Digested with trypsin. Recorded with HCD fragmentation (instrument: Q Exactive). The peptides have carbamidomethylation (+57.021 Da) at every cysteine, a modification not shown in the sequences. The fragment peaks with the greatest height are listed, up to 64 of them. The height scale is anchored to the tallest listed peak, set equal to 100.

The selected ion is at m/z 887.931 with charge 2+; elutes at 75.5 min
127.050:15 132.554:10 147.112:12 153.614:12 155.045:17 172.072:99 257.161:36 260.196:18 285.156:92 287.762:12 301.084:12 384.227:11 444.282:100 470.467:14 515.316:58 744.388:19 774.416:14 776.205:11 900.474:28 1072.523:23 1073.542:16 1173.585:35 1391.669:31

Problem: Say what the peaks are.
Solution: 147.112 y1 +K; 260.196 y2 +L; 444.282 y4 +PS; 515.316 y5 +A; 744.388 y7 +ND; 900.474 y9 +GV; 1072.523 y11 +GD; 1173.585 y12 +T; 1391.669 y14 +SM; 172.072 b2 +GN; 285.156 b3 +I; 384.227 b4 +V; 155.045 b2-NH3; 257.161 a3

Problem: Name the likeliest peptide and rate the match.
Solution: {"GNIVSMTGDGVNDAPSLK": "99%"}

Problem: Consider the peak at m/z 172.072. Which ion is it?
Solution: Assignment for m/z 172.072: b2, i.e. the first 2 residues (GN), charge 1+.